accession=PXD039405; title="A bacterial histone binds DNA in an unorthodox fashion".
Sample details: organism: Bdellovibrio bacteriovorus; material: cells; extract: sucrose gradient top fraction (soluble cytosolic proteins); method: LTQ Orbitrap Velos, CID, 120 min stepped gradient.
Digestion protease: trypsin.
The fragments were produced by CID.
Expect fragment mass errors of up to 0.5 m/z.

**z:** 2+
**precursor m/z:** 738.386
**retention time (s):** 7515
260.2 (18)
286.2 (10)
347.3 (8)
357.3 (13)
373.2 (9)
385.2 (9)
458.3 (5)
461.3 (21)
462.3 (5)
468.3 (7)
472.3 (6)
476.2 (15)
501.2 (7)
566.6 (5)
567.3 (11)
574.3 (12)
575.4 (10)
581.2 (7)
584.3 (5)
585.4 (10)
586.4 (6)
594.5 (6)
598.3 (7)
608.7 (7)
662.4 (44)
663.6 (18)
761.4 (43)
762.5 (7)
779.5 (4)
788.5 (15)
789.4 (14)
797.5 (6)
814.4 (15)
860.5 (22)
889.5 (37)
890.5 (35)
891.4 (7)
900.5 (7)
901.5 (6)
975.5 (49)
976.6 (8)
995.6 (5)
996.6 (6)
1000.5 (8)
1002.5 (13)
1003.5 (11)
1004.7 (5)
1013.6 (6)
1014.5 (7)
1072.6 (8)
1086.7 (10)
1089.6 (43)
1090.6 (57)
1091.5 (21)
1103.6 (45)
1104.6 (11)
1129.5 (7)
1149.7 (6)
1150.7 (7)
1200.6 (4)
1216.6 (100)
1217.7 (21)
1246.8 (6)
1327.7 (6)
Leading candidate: MQLQDVVWESLK
Match probability: 99%
Modifications: none
Elemental formula: C66H106N16O20S
Monoisotopic mass: 1474.7490 Da
Explained intensity: 48%
Measured neutral mass: 1474.757 Da
Residues the ladder does not order: M1-Q2, S10-K12
Peak identities: y10 at 1216.6; y8 at 975.5; y9 at 1103.6; y5 at 662.4; y6 at 761.4; y7 at 860.5; y10 M+1 at 1217.7; y2 or b2 at 260.2; b7 at 814.4; y4 at 476.2; y9 M+1 at 1104.6; b3 at 373.2; y8 M+1 at 976.6; y3 at 347.3; b8 at 1000.5; b9 at 1129.5; y6 M+1 at 762.5; b5-H2O at 598.3; b4 at 501.2; y11-NH3 at 1327.7; b7-NH3 at 797.5; y4-H2O at 458.3